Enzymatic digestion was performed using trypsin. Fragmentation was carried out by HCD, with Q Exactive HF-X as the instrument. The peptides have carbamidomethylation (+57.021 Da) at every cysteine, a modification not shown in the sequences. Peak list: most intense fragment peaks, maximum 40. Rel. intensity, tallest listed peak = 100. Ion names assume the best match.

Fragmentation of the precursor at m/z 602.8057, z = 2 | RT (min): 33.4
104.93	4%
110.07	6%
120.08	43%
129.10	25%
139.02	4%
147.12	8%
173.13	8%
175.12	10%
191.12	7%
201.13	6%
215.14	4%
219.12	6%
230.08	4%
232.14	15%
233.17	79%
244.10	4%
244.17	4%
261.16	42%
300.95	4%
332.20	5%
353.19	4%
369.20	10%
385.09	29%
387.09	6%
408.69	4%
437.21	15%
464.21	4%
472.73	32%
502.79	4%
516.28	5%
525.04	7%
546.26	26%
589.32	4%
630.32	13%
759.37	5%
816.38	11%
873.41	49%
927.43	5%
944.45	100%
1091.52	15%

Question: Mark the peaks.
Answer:
ion	m/z
imm. H	110.07
imm. F	120.08
y1	175.12
internal-FA-CO	191.12
internal-FA	219.12
y2	232.14
a2	233.17
internal-EN	244.10
b2	261.16
b3	332.20
y3	369.20
y7++	408.69
y8++	437.21
y9-NH3++	464.21
y9++	472.73
y4	516.28
y10++	546.26
y5	630.32
y6	759.37
y7	816.38
y8	873.41
y9	944.45
y10	1091.52

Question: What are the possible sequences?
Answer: IFAGGENFHGR - confident

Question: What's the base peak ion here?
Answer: mz=944.45; ion=y9; description=the last 9 residues (AGGENFHGR), charge 1+

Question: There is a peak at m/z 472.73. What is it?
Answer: m/z 472.73 is y9++: the last 9 residues (AGGENFHGR), charge 2+.